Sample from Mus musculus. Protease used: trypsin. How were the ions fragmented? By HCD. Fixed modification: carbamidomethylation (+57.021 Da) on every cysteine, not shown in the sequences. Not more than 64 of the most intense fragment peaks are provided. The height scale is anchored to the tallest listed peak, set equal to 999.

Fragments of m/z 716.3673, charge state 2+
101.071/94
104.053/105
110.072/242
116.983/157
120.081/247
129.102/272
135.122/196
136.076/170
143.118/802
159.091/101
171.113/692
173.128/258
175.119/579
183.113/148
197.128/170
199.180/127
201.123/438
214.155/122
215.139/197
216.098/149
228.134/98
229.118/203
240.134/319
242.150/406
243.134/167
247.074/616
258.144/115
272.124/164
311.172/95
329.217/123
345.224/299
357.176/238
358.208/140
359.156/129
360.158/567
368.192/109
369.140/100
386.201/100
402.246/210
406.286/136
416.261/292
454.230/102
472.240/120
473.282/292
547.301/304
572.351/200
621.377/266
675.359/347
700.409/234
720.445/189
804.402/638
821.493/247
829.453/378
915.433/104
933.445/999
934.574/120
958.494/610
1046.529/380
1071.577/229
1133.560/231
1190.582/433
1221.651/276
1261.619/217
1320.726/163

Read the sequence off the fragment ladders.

The precursor is at m/z 716.3673, its charge is 2+, and its neutral mass is 1430.720 Da.

In the y series, reading runs from the C-terminus and begins at water plus a proton (19.018):
y1 175.119: +156.101 = R
y3 345.224: +170.105 = a gap consistent with A + V, or G + L/I
y4 416.261: +71.037 = A
y5 547.301: +131.040 = M
y6 675.359: +128.058 = Q
y7 804.402: +129.043 = E
y8 933.445: +129.043 = E
y9 1046.529: +113.084 = L/I
y10 1133.560: +87.031 = S
y11 1190.582: +57.022 = G
y12 1261.619: +71.037 = A
Final y -> MH+: 170.11 = a gap consistent with A + V, or G + L/I

Beginning at a proton (1.007), read the b ions from the N-terminus:
b2 171.113: +170.106 = a gap consistent with A + V, or G + L/I
b3 242.150: +71.037 = A
b5 386.201: +144.051 = a gap consistent with G + S

That gives {170.106}AGSLEEQMA{170.105}R; these steps do not settle the rest. L is written for L/I.

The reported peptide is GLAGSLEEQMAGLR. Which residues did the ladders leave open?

GL accounts for the 170.106 gap (calc. 170.106).
GL accounts for the 170.105 gap (calc. 170.106).
The whole peptide comes to 1430.719 Da, against 1430.720 measured.

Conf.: very high, 99%
Peak assignments:
- 101.071: immonium Q
- 104.053: immonium M
- 143.118: a2
- 171.113: b2
- 173.128: SL-CO internal
- 175.119: y1
- 183.113: SL-H2O internal
- 201.123: SL internal
- 214.155: a3
- 215.139: LE-CO internal
- 216.098: AGS internal
- 240.134: GSL-H2O internal
- 242.150: b3
- 243.134: LE internal
- 258.144: GSL internal
- 345.224: y3
- 358.208: a5
- 368.192: b5-H2O
- 386.201: b5
- 416.261: y4
- 547.301: y5
- 675.359: y6
- 804.402: y7
- 915.433: y8-H2O
- 933.445: y8
- 1046.529: y9
- 1133.560: y10
- 1190.582: y11
- 1261.619: y12